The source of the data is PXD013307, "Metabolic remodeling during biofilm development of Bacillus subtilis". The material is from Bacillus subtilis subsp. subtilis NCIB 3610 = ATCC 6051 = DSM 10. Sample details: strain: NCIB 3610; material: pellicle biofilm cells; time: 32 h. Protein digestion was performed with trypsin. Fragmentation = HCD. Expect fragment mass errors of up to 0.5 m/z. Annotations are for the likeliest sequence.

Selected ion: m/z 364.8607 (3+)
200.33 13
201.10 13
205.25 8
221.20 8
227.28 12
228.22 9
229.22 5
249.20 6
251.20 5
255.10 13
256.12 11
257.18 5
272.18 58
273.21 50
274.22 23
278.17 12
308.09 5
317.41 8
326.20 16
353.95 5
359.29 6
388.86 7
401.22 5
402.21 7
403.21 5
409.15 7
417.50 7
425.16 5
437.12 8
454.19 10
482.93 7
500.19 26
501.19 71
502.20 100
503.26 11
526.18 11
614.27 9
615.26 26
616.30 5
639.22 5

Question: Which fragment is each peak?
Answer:
mz,ion
278.17,y2+
425.16,y3+
526.18,y4+
639.22,y5+
388.86,y6++
417.50,y7++
482.93,y8++
454.19,b4+

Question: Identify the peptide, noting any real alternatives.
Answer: KMGHITFMK
Probability: 0.99

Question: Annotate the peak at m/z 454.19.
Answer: At m/z 454.19 the ion is b4+, which denotes the first 4 residues (KMGH), charge 1+.

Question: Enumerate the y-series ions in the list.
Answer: y2, y3, y4, y5, y6, y7 and y8.